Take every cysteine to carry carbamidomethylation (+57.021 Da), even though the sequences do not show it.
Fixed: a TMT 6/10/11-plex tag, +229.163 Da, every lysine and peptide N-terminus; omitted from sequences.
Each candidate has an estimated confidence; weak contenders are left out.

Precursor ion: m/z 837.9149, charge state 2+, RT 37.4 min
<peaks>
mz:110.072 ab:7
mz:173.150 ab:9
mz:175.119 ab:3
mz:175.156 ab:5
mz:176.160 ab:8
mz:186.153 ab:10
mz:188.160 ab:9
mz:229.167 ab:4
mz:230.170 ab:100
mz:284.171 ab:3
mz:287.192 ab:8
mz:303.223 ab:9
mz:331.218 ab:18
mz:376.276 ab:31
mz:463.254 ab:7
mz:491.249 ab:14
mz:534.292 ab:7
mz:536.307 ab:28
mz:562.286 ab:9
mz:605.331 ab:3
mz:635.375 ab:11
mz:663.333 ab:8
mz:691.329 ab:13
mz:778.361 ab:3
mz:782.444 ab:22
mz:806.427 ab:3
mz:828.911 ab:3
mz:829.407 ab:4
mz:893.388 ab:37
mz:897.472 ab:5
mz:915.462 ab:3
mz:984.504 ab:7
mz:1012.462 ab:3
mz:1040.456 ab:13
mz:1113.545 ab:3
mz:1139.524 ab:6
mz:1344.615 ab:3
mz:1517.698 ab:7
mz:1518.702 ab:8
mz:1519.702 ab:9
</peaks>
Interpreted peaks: 376.28 y1, 536.31 y2, 635.38 y3, 782.44 y4, 897.47 y5, 984.50 y6, 1113.55 y7, 1344.62 y9, 331.22 b1, 491.25 b2, 562.29 b3, 691.33 b4, 778.36 b5, 893.39 b6, 1040.46 b7, 1139.52 b8, 303.22 a1, 463.25 a2, 534.29 a3, 663.33 a4, 1012.46 a7, 828.91 prec-H2O^2+, 829.41 prec-NH3^2+, 230.17 whole tag
Proposed peptide: TCAESDFVCK [0.99]
Chemical formula: C65[13C]8H117N15[15N]2O23S2
Precursor error: -0.4 ppm
Protein: Very low-density lipoprotein receptor (Vldlr, P98156)
Species: Mus musculus
Observed mass: 1673.815 Da

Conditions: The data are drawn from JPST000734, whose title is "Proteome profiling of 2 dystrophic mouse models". Taxon: Mus musculus. Recorded for this sample: strain: C57BL/6 background; material: tibialis anterior muscle; health: mixed: healthy and Duchenne muscular dystrophy models; time: 16 weeks of age; multiplexed genotypes: wild type, mdx, mdx52 (3 mice each); fraction: IEF fraction 41. Digestion enzyme: trypsin. The measurements used Q Exactive as the mass spectrometer and HCD for fragmentation.